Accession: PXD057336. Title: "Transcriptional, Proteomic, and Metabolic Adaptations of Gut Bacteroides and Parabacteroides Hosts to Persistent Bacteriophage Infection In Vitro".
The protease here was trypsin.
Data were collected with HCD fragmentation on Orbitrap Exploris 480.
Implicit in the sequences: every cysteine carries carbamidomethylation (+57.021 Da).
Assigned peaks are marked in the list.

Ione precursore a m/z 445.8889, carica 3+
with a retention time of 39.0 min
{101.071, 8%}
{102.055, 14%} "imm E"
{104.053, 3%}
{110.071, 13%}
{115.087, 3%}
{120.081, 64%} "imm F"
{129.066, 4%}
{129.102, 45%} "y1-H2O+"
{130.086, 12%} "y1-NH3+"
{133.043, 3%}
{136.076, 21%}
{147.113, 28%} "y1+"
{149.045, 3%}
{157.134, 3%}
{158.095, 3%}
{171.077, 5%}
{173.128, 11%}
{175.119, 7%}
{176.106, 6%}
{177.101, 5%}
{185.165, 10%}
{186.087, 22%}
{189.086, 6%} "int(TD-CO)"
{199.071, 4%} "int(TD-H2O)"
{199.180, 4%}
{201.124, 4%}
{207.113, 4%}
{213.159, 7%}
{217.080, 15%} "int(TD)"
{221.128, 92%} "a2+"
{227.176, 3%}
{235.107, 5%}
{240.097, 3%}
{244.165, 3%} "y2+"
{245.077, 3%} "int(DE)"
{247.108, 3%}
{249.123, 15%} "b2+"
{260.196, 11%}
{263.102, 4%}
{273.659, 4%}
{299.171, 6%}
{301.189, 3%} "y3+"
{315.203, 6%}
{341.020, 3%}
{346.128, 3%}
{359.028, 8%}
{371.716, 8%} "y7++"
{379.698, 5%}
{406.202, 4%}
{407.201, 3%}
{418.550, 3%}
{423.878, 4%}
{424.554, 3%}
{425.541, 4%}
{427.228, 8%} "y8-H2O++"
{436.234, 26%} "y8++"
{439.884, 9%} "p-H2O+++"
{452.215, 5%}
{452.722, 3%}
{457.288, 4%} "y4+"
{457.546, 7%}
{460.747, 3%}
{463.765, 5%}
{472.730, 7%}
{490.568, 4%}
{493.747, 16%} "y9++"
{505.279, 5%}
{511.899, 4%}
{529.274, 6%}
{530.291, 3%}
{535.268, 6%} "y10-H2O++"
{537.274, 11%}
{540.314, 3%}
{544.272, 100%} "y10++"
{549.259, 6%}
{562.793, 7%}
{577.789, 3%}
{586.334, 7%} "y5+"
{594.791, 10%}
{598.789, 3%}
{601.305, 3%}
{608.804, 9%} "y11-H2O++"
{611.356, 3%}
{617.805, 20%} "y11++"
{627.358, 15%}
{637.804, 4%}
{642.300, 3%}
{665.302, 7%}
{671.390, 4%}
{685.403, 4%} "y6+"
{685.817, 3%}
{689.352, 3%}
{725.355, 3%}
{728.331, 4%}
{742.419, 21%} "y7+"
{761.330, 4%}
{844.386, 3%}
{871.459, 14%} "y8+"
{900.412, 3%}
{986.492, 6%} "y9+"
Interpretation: TFTDEGVERGPK
Assignment confidence: confident, 99%
Modified residues: none
Chemical formula: C57H90N16O21
Intensity explained: 59%
Backbone bonds with an ion: 11 of 11
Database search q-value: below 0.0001
Neutral mass: 1334.645 Da
Order taken from the database: none